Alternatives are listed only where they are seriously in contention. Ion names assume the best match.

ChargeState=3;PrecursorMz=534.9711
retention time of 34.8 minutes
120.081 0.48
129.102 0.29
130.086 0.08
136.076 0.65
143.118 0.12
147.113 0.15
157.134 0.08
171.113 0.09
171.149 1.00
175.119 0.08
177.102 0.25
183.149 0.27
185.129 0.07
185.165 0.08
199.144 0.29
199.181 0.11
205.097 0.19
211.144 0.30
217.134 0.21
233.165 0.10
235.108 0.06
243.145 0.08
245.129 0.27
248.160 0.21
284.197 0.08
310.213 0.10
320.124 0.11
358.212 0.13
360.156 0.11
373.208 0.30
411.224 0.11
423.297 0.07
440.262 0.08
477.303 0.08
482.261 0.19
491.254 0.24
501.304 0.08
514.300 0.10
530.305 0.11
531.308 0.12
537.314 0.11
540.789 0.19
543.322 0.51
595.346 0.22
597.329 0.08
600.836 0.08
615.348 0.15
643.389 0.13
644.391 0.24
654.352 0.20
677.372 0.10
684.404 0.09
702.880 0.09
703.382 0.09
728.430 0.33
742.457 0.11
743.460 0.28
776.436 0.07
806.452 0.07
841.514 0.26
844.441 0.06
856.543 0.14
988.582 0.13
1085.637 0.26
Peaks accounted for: {"y1 +K": 147.113, "y3 +PE": 373.208, "y4 +K": 501.304, "y5 +N": 615.348, "y6 +I": 728.430, "y7 +I": 841.514, "y8 +F": 988.582, "y9 +P": 1085.637, "y9^2": 543.322, "y10^2 +D": 600.836, "y12^2 +GF": 702.880, "b2 +VV": 199.144, "y1-H2O": 129.102, "y1-NH3": 130.086, "a2": 171.149, "internal-GFD": 320.124, "internal-PFI": 358.212, "internal-FDP": 360.156, "immonium F": 120.081, "y12^2 isotope": 703.382}
Ranking:
* VVGFDPFIINKPEK (99%)
Molecular formula: C77H119N17O20; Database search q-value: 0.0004; Protein match: Phosphoenolpyruvate carboxykinase (pckA, B5Y7A2); Location: 364-377; Stretches of unproven order: G3-F4, P12-E13

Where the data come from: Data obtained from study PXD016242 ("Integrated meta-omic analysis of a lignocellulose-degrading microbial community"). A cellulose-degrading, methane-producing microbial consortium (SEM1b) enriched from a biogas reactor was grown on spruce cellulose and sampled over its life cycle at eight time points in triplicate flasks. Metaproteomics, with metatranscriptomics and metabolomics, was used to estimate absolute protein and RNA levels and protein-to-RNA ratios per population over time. Recorded for this sample: organism: SEM1b microbial consortium (Ruminiclostridium thermocellum, Coprothermobacter proteolyticus, Methanothermobacter thermautotrophicus and others); material: cells from culture; medium: spruce cellulose medium; time: 38 h. Digestion was done with trypsin. Fragmentation was carried out by HCD, with Q Exactive as the instrument.